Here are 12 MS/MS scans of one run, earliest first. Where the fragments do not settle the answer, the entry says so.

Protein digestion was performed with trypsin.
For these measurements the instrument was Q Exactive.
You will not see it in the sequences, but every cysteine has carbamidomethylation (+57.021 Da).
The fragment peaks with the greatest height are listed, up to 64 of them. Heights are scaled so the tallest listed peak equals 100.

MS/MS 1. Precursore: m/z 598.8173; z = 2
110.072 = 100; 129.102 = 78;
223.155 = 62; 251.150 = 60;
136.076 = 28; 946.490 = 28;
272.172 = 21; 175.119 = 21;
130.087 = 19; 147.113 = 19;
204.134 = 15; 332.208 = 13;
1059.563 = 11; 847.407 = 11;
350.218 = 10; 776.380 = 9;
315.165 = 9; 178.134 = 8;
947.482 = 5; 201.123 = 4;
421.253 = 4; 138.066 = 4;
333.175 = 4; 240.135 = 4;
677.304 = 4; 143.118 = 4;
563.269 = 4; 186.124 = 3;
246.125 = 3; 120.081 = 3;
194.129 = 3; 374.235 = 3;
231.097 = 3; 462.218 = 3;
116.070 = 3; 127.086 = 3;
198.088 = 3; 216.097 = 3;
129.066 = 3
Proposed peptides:
#1 HLVAVQTEDGK	good, 95%
Modified residues: none
Chemical formula: C51H85N15O18
Matched intensity: 76%
Order taken from the database: Q6-D9
Assignments:
ion	m/z
H immonium	110.072
y1-H2O	129.102
a2	223.155
b2	251.150
y9	946.490
y1-NH3	130.087
y1	147.113
y2	204.134
b3-H2O	332.208
y10	1059.563
y8	847.407
b3	350.218
y7	776.380
b4	421.253
y6	677.304
y2-H2O	186.124
internal TE	231.097

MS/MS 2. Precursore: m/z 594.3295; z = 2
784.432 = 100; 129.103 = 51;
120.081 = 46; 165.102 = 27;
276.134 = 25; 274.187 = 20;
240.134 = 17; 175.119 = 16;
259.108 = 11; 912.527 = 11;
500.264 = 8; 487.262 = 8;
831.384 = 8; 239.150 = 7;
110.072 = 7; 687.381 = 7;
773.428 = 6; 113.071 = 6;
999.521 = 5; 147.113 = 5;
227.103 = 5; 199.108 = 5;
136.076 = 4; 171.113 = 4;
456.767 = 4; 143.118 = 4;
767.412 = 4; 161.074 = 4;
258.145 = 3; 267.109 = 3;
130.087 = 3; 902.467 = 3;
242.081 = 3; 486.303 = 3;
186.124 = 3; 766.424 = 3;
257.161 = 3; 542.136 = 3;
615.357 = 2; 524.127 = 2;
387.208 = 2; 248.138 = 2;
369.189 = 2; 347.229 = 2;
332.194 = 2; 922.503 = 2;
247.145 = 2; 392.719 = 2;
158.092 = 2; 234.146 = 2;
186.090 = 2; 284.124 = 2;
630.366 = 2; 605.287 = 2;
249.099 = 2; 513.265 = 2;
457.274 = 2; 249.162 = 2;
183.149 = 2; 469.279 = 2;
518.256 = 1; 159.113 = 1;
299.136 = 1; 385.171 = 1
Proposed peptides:
#1 FQKPGGSPITR	tentative, 50%
#2 FQKPGGSPLTR	tentative, 50%
Assignments (best match):
ion	m/z
y8	784.432
F immonium	120.081
b2	276.134
y1	175.119
b2-NH3	259.108
y9	912.527
y7	687.381
y9++	456.767
y8-NH3	767.412
y4	486.303
y8-H2O	766.424
internal QK	257.161
b3-NH3	387.208
a2	248.138
y8++	392.719
y1-NH3	158.092
y4-NH3	469.279
internal PGGS	299.136

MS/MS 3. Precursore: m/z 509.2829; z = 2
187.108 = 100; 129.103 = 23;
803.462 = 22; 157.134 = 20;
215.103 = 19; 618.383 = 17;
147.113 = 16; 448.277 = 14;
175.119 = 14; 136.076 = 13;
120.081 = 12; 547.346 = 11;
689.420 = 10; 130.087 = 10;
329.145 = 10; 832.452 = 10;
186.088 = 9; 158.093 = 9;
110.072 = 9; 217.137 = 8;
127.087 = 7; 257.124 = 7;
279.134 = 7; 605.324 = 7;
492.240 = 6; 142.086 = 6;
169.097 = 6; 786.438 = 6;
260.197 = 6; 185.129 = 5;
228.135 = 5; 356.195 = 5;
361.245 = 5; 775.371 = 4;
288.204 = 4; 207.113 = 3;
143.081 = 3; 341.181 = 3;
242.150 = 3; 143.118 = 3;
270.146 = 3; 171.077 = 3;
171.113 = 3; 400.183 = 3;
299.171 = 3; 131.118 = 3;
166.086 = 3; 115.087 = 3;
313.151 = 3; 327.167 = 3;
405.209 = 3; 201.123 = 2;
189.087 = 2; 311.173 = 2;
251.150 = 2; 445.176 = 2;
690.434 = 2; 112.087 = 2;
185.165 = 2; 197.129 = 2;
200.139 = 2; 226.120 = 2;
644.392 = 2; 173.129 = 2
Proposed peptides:
#1 DVNAAVSTIK	firm, 99%
Modified residues: none
Chemical formula: C43H76N12O16
Matched intensity: 62%
Order taken from the database: D1-V2
Assignments:
ion	m/z
a2	187.108
y1-H2O	129.103
y8	803.462
b2	215.103
y6	618.383
y1	147.113
y4	448.277
y5	547.346
y7	689.420
y1-NH3	130.087
b3	329.145
internal NA	186.088
internal NA-CO	158.093
internal NAA	257.124
y8-NH3	786.438
y2	260.197
internal VNAA	356.195
y3	361.245
internal AA	143.081
internal AAV	242.150
internal AV-CO	143.118
internal ST-H2O	171.077
internal AV	171.113
b4	400.183
internal AA-CO	115.087
internal ST	189.087

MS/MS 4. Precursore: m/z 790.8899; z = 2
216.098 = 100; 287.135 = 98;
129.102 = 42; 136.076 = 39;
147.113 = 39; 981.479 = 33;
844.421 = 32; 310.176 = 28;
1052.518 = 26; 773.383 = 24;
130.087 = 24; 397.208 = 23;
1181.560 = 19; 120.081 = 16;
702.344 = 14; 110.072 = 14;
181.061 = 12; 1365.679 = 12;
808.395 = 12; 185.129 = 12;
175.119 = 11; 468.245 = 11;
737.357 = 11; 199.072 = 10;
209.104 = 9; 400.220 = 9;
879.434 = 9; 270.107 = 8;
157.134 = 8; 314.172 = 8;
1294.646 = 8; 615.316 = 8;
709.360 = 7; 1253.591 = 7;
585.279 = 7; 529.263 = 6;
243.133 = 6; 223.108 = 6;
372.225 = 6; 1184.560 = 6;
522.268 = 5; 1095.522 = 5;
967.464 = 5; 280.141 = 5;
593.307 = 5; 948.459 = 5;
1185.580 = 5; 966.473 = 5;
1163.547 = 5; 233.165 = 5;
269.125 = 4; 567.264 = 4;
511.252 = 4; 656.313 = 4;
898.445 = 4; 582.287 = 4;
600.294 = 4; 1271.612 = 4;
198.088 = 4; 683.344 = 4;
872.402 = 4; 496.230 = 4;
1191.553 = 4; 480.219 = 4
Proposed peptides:
#1 SQALEAHAASFASYK	firm, 99%
Modified residues: none
Chemical formula: C70H105N19O23
Matched intensity: 90%
Order taken from the database: S1-Q2
Assignments:
ion	m/z
b2	216.098
b3	287.135
y1-H2O	129.102
Y immonium	136.076
y1	147.113
y9	981.479
y8	844.421
y2	310.176
y10	1052.518
y7	773.383
y1-NH3	130.087
y3	397.208
y11	1181.560
F immonium	120.081
y6	702.344
H immonium	110.072
y13	1365.679
b8	808.395
internal AL	185.129
y4	468.245
b7	737.357
b2-NH3	199.072
internal AH	209.104
b4	400.220
b9	879.434
b3-NH3	270.107
internal AL-CO	157.134
internal ALE	314.172
y12	1294.646
y5	615.316
a7	709.360
b13-H2O	1253.591
b5	529.263
internal LE	243.133
a4	372.225
b12	1184.560
b11-H2O	1095.522
internal AHA	280.141
b10-H2O	948.459
b10	966.473
y11-H2O	1163.547
b3-H2O	269.125
b5-H2O	511.252
b6-H2O	582.287
b6	600.294
b13	1271.612
b2-H2O	198.088
y13++	683.344

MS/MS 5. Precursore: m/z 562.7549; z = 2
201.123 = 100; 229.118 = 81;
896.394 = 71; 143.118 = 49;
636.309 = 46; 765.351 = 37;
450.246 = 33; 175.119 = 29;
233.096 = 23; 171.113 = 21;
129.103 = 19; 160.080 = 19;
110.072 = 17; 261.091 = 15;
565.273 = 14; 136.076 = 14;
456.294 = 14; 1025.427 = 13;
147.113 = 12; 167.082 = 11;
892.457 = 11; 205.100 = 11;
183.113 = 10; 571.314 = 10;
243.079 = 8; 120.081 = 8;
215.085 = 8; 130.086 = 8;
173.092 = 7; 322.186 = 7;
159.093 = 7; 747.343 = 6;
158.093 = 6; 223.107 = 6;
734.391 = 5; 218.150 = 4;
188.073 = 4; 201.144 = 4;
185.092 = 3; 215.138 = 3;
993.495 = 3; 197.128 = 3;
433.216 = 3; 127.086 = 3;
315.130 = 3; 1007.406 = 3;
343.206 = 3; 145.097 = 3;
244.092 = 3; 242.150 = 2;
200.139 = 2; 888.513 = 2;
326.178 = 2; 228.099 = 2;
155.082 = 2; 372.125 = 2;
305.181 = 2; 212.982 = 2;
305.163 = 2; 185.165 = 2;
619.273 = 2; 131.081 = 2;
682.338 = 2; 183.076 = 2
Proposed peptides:
#1 VEMEADQFR	firm, 99%
Modified residues: none
Chemical formula: C47H73N13O17S
Matched intensity: 61%
Order taken from the database: none
Assignments:
ion	m/z
a2	201.123
b2	229.118
y7	896.394
y5	636.309
y6	765.351
y3	450.246
y1	175.119
internal EM-CO	233.096
internal EM	261.091
y4	565.273
y8	1025.427
internal EM-H2O	243.079
F immonium	120.081
y2	322.186
y6-H2O	747.343
y1-NH3	158.093
y3-NH3	433.216
internal ADQ	315.130
internal DQ	244.092
y2-NH3	305.163

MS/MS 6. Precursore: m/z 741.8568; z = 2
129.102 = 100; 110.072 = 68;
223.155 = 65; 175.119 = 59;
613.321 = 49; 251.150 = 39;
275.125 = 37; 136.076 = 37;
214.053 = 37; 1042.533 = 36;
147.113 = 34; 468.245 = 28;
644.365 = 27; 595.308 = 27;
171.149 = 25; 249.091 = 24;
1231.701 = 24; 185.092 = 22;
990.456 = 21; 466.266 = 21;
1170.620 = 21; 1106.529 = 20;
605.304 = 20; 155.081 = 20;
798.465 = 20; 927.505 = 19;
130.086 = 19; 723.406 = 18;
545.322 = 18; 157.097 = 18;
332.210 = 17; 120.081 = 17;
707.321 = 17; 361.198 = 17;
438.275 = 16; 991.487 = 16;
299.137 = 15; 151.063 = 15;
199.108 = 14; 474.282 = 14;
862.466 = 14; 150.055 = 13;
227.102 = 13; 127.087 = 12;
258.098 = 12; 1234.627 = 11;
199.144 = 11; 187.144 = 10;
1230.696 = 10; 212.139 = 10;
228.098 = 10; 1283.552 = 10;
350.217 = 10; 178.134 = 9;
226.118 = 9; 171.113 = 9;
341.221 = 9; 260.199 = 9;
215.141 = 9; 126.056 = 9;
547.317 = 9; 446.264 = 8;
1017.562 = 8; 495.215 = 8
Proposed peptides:
#1 TM(+15.99)KDEGM(+15.99)IALWR	good, 90%
Modified residues: oxidation on M2 and oxidation on M7
Chemical formula: C63H103N17O20S2
Matched intensity: 21%
Order taken from the database: T1-M2, D4-E5, G6-I8
Assignments:
ion	m/z
y1	175.119
y9-CH4SO	1042.533
b2	249.091
b2-CH4SO	185.092
y10-CH4SO	1170.620
y9	1106.529
y7-CH4SO	798.465
y8-CH4SO	927.505
y4	545.322
y2	361.198
y3	474.282
y7	862.466
y10	1234.627

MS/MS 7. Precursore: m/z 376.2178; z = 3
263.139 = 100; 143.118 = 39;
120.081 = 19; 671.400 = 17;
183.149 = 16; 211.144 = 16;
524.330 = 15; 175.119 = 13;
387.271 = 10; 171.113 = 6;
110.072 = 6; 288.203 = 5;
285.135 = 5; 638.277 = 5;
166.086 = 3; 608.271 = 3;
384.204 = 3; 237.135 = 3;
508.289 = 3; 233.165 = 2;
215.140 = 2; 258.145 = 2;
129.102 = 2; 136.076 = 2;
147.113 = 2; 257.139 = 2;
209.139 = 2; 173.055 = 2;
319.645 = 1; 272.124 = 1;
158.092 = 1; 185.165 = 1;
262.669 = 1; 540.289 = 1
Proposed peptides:
#1 AVDGIFHVLR	firm, 98%
Modified residues: none
Chemical formula: C52H83N15O13
Matched intensity: 49%
Order taken from the database: A1-V2, D3-I5
Assignments:
ion	m/z
a2	143.118
F immonium	120.081
y5	671.400
y4	524.330
y1	175.119
y3	387.271
b2	171.113
H immonium	110.072
y2	288.203
internal FH	285.135
internal FHV	384.204
internal HV	237.135
a3	258.145
internal FH-CO	257.139
internal HV-CO	209.139
internal DG	173.055
internal VDG	272.124
y1-NH3	158.092
y4++	262.669

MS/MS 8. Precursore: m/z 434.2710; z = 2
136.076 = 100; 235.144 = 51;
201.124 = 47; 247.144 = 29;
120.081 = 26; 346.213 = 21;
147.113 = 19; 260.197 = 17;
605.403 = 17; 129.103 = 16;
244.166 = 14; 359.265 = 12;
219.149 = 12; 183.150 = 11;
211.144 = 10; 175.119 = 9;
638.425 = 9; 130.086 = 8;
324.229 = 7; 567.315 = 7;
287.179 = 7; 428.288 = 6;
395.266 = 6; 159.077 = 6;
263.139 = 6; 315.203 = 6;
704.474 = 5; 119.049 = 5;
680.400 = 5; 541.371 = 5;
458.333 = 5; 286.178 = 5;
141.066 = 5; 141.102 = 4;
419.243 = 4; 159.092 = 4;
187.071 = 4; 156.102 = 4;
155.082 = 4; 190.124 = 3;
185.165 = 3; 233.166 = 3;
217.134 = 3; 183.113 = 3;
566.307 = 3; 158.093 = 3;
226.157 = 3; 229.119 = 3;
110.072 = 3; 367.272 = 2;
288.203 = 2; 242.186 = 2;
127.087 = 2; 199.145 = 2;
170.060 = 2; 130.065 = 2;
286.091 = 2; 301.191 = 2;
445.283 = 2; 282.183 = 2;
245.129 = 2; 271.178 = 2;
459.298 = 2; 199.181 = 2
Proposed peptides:
#1 YVFVVLK	firm, 99%
Modified residues: none
Chemical formula: C45H70N8O9
Matched intensity: 59%
Order taken from the database: none
Assignments:
ion	m/z
Y immonium	136.076
a2	235.144
internal VF	247.144
F immonium	120.081
internal VFV	346.213
y1	147.113
y2	260.197
y5	605.403
y1-H2O	129.103
y3	359.265
internal VF-CO	219.149
y1-NH3	130.086
b2	263.139
y6	704.474
y4	458.333
y2-H2O	242.186
internal VV	199.145
internal VFVV	445.283
b2-H2O	245.129
internal FVVL	459.298

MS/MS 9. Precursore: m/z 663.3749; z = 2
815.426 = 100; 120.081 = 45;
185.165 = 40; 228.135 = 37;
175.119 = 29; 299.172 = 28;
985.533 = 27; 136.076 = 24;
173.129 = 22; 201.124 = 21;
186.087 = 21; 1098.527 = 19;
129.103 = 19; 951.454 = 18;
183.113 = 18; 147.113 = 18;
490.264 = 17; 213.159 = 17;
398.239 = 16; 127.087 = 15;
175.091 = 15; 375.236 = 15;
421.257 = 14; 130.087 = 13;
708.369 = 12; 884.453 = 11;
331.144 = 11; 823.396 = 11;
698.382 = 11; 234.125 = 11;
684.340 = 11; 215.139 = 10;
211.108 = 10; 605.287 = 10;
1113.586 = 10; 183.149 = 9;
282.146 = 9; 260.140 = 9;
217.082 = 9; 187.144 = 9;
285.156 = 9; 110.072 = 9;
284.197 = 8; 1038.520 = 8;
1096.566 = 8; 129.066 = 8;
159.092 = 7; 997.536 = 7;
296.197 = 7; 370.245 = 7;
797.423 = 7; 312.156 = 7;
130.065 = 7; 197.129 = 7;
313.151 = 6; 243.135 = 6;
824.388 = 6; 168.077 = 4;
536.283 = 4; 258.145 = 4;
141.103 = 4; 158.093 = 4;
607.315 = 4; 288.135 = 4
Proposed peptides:
#1 IVQGLPIDEVSR	firm, 99%
Modified residues: none
Chemical formula: C58H100N16O19
Matched intensity: 36%
Order taken from the database: I1-V2, P6-I7, E9-S11
Assignments:
ion	m/z
y7	815.426
a2	185.165
y1	175.119
internal QGL	299.172
y9	985.533
y4	490.264
b2	213.159
b4	398.239
y5	605.287
y10	1113.586
internal VQG	285.156
y10-NH3	1096.566
a4	370.245
y7-H2O	797.423
y1-NH3	158.093

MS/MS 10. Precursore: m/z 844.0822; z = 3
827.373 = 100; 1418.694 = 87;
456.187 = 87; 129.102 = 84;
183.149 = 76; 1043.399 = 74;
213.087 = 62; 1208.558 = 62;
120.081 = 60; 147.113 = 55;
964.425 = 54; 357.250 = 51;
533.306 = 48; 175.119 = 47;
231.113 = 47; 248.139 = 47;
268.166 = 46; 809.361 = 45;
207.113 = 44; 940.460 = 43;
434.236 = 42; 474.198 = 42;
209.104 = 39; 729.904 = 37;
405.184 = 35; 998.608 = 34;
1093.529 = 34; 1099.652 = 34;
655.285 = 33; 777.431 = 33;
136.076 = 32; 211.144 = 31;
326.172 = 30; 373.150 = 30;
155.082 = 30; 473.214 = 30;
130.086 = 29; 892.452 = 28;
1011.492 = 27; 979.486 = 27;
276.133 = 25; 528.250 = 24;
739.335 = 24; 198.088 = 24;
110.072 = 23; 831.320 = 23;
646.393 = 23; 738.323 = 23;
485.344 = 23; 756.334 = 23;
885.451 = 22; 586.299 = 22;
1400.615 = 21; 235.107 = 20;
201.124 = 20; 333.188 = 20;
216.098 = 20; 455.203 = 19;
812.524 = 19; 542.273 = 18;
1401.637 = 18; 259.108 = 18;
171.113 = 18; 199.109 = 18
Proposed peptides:
#1 AHTDMVTAIATPIDNSDMIVTASR	firm, 99%
Modified residues: none
Chemical formula: C105H176N30O38S2
Matched intensity: 37%
Order taken from the database: A1-H2, T3-V6, P12-I13, A22-S23
Assignments:
ion	m/z
b8	827.373
y13	1418.694
y11	1208.558
y5	533.306
y1	175.119
b8-H2O	809.361
b9	940.460
y4	434.236
b2	209.104
b8-H2O++	405.184
y10	1093.529
b6	655.285
y7	777.431
internal PID	326.172
y8	892.452
b10	1011.492
y9	979.486
H immonium	110.072
y6	646.393
b7-H2O	738.323
b7	756.334
y3	333.188

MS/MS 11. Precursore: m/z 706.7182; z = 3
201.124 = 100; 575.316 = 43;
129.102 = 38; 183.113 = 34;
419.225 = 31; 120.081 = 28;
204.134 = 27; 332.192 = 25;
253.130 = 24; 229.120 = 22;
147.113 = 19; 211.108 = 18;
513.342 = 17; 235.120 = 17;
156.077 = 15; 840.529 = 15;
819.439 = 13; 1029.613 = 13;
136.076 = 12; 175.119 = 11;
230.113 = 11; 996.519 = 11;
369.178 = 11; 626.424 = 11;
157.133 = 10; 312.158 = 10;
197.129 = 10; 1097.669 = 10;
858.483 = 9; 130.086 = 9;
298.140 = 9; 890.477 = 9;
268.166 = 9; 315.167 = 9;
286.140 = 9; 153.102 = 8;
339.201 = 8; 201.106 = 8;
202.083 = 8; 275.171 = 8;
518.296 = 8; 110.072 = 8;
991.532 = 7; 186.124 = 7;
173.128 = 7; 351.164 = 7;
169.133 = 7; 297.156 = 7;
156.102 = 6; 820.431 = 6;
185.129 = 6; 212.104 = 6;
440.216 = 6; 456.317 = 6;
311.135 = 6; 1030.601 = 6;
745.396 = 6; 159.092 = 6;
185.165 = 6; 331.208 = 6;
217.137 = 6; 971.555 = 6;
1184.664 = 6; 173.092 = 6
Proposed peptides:
#1 EVTGAFRPGVLTALMGVSGAGK	firm, 99%
Modified residues: none
Chemical formula: C93H156N26O28S
Matched intensity: 58%
Order taken from the database: E1-V2, T3-L11, L14-M15
Assignments:
ion	m/z
a2	201.124
y7	575.316
y1-H2O	129.102
y5	419.225
F immonium	120.081
y2	204.134
y4	332.192
b2	229.120
y1	147.113
b2-H2O	211.108
y9	819.439
internal TGA	230.113
b10-H2O	996.519
b4-H2O	369.178
internal AL-CO	157.133
b3-H2O	312.158
y1-NH3	130.086
y10	890.477
y4-NH3	315.167
y3	275.171
y6	518.296
y11	991.532
y2-H2O	186.124
internal AL	185.129
internal TGA-H2O	212.104
b5-H2O	440.216
internal TA	173.092

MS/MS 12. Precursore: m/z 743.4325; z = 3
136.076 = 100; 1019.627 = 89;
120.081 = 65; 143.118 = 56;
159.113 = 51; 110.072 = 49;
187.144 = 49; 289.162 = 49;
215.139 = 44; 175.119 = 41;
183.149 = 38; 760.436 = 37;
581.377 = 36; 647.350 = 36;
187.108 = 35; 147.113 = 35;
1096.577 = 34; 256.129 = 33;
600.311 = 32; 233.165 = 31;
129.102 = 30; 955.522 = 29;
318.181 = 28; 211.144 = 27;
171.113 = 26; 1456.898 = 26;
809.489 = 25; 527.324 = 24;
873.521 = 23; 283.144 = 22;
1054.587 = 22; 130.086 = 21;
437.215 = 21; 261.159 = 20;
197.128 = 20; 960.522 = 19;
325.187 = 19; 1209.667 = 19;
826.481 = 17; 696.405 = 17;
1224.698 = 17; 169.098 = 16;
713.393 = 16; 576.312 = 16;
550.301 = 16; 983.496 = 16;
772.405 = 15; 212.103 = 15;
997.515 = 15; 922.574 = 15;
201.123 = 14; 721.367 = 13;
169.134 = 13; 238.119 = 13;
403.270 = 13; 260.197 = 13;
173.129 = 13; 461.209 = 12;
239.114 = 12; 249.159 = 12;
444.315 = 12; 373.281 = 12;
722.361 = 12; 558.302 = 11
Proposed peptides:
#1 VSSLFTHPNLLPLLDHAIIK	firm, 99%
Modified residues: none
Chemical formula: C105H170N26O27
Matched intensity: 47%
Order taken from the database: V1-S2, S3-H7, P8-N9
Assignments:
ion	m/z
y9	1019.627
F immonium	120.081
a2	159.113
H immonium	110.072
y3++	187.144
y5	581.377
internal PLLDHA	647.350
b2	187.108
y1	147.113
b10	1096.577
b3-H2O	256.129
y1-H2O	129.102
y13	1456.898
y7	809.489
y1-NH3	130.086
internal LDHA	437.215
internal PNL	325.187
b11	1209.667
y6	696.405
b2-H2O	169.098
internal PLLDH	576.312
b9	983.496
b7	772.405
y8	922.574
y2	260.197
y4	444.315
y3	373.281